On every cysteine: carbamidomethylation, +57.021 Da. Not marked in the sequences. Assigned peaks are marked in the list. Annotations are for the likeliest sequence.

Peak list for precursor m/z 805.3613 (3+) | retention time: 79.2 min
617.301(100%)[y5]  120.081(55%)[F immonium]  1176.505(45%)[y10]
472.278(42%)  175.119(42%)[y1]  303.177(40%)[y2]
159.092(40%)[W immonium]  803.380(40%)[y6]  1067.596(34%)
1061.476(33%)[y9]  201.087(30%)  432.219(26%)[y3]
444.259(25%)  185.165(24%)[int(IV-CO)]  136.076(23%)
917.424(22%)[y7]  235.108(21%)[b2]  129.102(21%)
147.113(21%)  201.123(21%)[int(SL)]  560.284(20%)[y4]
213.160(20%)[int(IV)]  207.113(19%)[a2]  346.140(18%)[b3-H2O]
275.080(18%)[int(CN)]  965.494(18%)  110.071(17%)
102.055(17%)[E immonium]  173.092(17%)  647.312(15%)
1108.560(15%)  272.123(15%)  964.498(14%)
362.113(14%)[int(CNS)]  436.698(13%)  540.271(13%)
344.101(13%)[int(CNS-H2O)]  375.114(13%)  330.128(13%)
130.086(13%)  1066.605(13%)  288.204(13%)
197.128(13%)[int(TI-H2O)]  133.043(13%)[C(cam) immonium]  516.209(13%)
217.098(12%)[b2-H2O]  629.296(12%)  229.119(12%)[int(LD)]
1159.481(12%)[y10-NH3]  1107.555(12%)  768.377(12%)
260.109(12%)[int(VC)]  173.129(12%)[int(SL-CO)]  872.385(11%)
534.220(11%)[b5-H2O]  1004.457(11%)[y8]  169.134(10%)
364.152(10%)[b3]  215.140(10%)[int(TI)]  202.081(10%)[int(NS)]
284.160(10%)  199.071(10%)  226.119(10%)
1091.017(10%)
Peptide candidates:
1. FSESTIVCNSLDGSNWGQEQR 0.99
Explained intensity: 61% | Bond coverage: 12 of 20 | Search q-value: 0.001 | Species: Homo sapiens | Observed mass: 2413.062 Da

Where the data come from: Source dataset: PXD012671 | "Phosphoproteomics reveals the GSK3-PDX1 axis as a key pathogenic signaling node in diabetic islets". Species listed for the study: Homo sapiens and Mus musculus. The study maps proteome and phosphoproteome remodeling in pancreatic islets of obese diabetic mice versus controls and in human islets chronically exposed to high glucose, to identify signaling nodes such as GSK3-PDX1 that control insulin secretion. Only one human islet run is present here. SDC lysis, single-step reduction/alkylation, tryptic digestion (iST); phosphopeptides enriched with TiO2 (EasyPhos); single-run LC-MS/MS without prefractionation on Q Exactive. Sample details: material: pancreatic islets. The protease used was trypsin. The peptide ions were fragmented by HCD; the mass spectrometer was Q Exactive.